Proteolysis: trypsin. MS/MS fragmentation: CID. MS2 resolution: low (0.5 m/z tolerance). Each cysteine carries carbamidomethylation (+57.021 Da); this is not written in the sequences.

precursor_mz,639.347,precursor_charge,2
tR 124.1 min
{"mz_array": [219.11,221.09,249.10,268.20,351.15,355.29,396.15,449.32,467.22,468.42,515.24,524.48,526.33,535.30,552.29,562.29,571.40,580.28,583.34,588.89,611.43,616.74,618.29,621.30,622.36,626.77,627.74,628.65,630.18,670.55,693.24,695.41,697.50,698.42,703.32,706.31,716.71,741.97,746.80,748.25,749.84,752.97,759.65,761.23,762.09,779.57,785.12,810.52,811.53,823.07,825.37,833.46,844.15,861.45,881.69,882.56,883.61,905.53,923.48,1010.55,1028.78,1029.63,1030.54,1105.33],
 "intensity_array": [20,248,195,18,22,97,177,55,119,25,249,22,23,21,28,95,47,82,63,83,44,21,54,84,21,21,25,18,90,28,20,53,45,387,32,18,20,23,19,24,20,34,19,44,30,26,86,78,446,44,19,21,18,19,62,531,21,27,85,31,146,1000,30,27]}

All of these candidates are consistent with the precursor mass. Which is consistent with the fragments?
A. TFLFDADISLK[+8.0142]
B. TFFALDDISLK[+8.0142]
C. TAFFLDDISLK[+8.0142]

TFFALDDISLK[+8.0142], labeled B. In terms of matched b and y ions, the counts are 12 for A, 17 for B and 14 for C.

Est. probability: 0.99
Fragment assignments: a2 at 221.09, b2 at 249.10, y2 at 268.20, y3 at 355.29, b3 at 396.15, b4-H2O at 449.32, b4 at 467.22, y9++ at 515.24, b5-H2O at 562.29, b5 at 580.28, y5 at 583.34, y10++ at 588.89, precursor-H2O++ at 630.18, b6 at 695.41, y6 at 698.42, b7 at 810.52, y7 at 811.53, y8 at 882.56, y8 isotope at 883.61, b8-H2O at 905.53, b8 at 923.48, b9 at 1010.55, y9 at 1029.63, y9 isotope at 1030.54